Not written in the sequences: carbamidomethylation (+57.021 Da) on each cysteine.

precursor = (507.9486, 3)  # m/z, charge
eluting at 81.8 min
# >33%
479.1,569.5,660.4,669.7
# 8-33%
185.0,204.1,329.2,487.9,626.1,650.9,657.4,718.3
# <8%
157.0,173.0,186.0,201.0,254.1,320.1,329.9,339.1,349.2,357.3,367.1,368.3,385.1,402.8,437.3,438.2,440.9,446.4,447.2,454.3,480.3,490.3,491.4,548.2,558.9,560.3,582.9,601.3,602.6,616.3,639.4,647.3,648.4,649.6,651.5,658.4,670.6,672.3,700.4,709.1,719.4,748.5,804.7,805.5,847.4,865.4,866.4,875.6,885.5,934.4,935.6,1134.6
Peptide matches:
1. SPSIYVAFPIKDGK	0.99
Modified residues: none | Bond coverage: 10 of 13 | From protein: Isoleucine--tRNA ligase (ileS, A0A7V9Z528) | Position in protein: 206-219 | Taxon: Thermaerobacillus caldiproteolyticus | Stretches of unproven order: P9-I10, K11-D12, G13-K14
Peak assignments: y2 204.1, y4 447.2, y6 657.4, y6(2+) 329.2, y7(2+) 402.8, y8 875.6, y8(2+) 438.2, y9(2+) 487.9, y10(2+) 569.5, y11(2+) 626.1, y12(2+) 669.7, y13(3+) 479.1, b2 185.0, b4 385.1, b5 548.2, b6 647.3, b7 718.3, b8 865.4, y6-H2O 639.4, b3-H2O 254.1, b4-H2O 367.1, b8-H2O 847.4, b12-H2O(2+) 650.9, a2 157.0, b4-H2O isotope 368.3, b6 isotope 648.4, y6 isotope 658.4, b7 isotope 719.4, b8 isotope 866.4

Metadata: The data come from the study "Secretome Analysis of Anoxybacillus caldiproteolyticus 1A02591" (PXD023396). Source species: Thermaerobacillus caldiproteolyticus. Secreted proteases of a thermophilic deep-sea hydrothermal vent bacterium were surveyed to understand its role in organic nitrogen degradation. The strain was grown in casein medium and the culture supernatant proteome was analysed in a single run. Recorded for this sample: strain: 1A02591; material: culture supernatant (secretome); medium: casein medium (0.3% casein, 0.2% yeast extract, artificial seawater, pH 7.5); time: 12 h growth at 55°C; extract: TCA/acetone precipitated proteins, trypsin digest; genome: JAEILW000000000. The protease here was trypsin. Fragmentation: CID; instrument: LTQ Orbitrap Elite. Fragment tolerance: 0.5 m/z.